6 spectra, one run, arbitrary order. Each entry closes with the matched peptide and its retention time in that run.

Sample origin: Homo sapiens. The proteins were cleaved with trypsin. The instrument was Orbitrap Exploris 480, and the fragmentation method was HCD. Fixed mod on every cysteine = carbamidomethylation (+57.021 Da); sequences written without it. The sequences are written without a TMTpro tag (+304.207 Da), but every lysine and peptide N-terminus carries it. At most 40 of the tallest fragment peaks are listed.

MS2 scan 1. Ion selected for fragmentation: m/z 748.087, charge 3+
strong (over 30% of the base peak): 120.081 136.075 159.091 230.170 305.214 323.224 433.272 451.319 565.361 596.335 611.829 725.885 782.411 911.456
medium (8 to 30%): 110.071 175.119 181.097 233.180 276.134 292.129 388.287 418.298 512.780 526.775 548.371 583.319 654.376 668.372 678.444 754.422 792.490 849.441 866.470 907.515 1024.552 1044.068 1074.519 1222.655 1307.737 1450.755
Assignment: REEFWLGLDNLNK (very high)
Peak assignments: 451.319 [y1+], 565.361 [y2+], 678.444 [y3+], 792.490 [y4+], 907.515 [y5+], 866.470 [b4+], 526.775 [b5++], 583.319 [b6++], 1222.655 [b7+], 611.829 [b7++], 668.372 [b8++], 1450.755 [b9+], 725.885 [b9++], 849.441 [b4-NH3+], 120.081 [imm(F)], 159.091 [imm(W)], 305.214 [intact tag]
Elution time: 88.7 minutes

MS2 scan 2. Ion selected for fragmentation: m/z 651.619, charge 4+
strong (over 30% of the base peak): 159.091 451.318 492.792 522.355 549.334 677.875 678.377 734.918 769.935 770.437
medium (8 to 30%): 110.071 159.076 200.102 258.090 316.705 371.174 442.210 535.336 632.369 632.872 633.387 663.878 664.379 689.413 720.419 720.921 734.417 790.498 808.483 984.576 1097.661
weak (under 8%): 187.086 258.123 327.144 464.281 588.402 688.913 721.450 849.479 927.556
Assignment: LAVTTHGLPCLAWASAQAK (very high)
Peak assignments: 451.318 [y1+], 522.355 [y2+], 721.450 [y4+], 808.483 [y5+], 588.402 [b3+], 790.498 [b5+], 927.556 [b6+], 464.281 [b6++], 984.576 [b7+], 492.792 [b7++], 1097.661 [b8+], 549.334 [b8++], 677.875 [b10++], 734.417 [b11++], 769.935 [b12++], 633.387 [y3-NH3+], 159.076 [int. AS], 200.102 [int. AQ], 258.090 [int. PC], 258.123 [int. AW], 371.174 [int. LPC], 442.210 [int. PCLA], 110.071 [imm(H)], 159.091 [imm(W)], 678.377 [b10++ M+1], 734.918 [b11++ M+1], 770.437 [b12++ M+1]
Elution time: 90.6 minutes

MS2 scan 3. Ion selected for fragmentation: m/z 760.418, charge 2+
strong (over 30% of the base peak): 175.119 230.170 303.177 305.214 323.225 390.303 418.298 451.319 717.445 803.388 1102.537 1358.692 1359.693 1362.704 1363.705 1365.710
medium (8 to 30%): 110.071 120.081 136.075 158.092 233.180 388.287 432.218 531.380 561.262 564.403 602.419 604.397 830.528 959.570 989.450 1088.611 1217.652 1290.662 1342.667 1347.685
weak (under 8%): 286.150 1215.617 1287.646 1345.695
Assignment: IIADLEEEQR (very high)
Peak assignments: 175.119 [y1+], 303.177 [y2+], 432.218 [y3+], 561.262 [y4+], 803.388 [y6+], 989.450 [y8+], 1102.537 [y9+], 418.298 [b1+], 531.380 [b2+], 602.419 [b3+], 717.445 [b4+], 830.528 [b5+], 959.570 [b6+], 1088.611 [b7+], 1217.652 [b8+], 158.092 [y1-NH3+], 286.150 [y2-NH3+], 390.303 [a1+], 305.214 [intact tag]
Elution time: 77.9 minutes

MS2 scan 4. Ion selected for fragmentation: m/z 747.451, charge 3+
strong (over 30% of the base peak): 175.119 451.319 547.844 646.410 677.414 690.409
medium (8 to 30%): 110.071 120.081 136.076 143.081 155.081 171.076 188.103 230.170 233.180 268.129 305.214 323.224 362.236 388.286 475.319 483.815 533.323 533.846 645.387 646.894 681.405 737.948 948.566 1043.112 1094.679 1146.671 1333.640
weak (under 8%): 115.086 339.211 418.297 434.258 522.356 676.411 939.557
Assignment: KAASQPTSLAPEK (very high)
Peak assignments: 451.319 [y1+], 677.414 [y3+], 339.211 [y3++], 948.566 [y6+], 1146.671 [y8+], 483.815 [b4++], 1094.679 [b5+], 547.844 [b5++], 646.894 [b7++], 690.409 [b8++], 681.405 [b8-H2O++], 737.948 [b9-H2O++], 115.086 [int. AA-CO], 143.081 [int. AA], 305.214 [intact tag]
Elution time: 52.7 minutes

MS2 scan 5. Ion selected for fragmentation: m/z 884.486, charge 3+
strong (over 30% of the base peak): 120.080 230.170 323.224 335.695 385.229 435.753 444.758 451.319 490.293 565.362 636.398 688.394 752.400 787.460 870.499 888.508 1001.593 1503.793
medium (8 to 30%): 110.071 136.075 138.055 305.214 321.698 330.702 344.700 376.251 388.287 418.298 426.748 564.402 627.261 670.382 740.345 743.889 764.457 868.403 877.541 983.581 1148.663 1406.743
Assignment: ANPTVTLFPPSSEELQANK (very high)
Peak assignments: 451.319 [y1+], 565.362 [y2+], 636.398 [y3+], 764.457 [y4+], 877.541 [y5+], 1406.743 [y10+], 1503.793 [y11+], 752.400 [y11++], 376.251 [b1+], 490.293 [b2+], 688.394 [b4+], 787.460 [b5+], 888.508 [b6+], 1001.593 [b7+], 1148.663 [b8+], 743.889 [y11-NH3++], 670.382 [b4-H2O+], 870.499 [b6-H2O+], 983.581 [b7-H2O+], 627.261 [int. PPSSEE], 120.080 [imm(F)], 305.214 [intact tag]
Elution time: 91.7 minutes

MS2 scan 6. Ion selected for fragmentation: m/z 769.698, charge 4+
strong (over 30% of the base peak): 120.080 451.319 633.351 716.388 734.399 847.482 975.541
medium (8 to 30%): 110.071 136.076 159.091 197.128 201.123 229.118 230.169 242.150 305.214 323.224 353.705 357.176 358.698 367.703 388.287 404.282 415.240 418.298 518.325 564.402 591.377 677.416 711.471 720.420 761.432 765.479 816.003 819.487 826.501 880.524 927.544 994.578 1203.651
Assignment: VNDTIQIDLETGKITDFIK (very high)
Peak assignments: 451.319 [y1+], 564.402 [y2+], 711.471 [y3+], 826.501 [y4+], 927.544 [y5+], 765.479 [y8++], 816.003 [y9++], 880.524 [y10++], 994.578 [y12++], 404.282 [b1+], 518.325 [b2+], 633.351 [b3+], 734.399 [b4+], 847.482 [b5+], 975.541 [b6+], 1203.651 [b8+], 716.388 [b4-H2O+], 819.487 [a5+], 201.123 [int. ID-CO], 229.118 [int. ID], 242.150 [int. IQ], 357.176 [int. QID], 591.377 [int. TGK], 720.420 [int. ETGK], 120.080 [imm(F)], 305.214 [intact tag]
Elution time: 100.9 minutes